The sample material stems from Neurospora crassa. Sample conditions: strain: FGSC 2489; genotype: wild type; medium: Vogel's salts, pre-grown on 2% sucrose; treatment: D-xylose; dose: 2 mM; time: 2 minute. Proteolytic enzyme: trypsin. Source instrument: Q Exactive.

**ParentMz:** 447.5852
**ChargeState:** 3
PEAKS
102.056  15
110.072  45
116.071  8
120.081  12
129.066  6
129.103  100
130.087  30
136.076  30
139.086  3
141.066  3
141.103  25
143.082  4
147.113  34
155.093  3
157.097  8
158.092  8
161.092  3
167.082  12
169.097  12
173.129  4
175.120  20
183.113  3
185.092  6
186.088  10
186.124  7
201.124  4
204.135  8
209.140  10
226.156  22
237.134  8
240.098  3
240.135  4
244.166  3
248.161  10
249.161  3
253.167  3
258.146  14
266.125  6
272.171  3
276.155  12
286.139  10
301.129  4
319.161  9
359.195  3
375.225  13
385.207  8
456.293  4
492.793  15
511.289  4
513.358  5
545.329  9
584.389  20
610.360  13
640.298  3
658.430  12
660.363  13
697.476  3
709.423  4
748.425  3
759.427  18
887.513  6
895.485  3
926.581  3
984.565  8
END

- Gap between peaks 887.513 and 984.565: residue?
  Subtraction gives 97.052, which matches the residue mass of proline (P) (97.053).

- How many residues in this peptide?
  Length: 13 residues.

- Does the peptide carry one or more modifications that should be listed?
  No, none to report.

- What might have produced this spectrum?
  APSTPKVDAVVEK
Match probability: 99%

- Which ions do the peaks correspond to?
  y1-H2O+: 129.103
y1+: 147.113
y1-NH3+: 130.087
a2+: 141.103
y7+: 759.427
imm(E): 102.056
y9++: 492.793
y2-H2O+: 258.146
y3+: 375.225
internal PSTPKV: 610.360
y6+: 660.363
y2+: 276.155
b2+: 169.097
internal PST: 286.139
y5+: 545.329
y9+: 984.565
internal VDAV: 385.207
y8+: 887.513
internal PSTPK: 511.289

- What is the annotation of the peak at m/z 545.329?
  The ion y5+ accounts for m/z 545.329: the last 5 residues (AVVEK), charge 1+.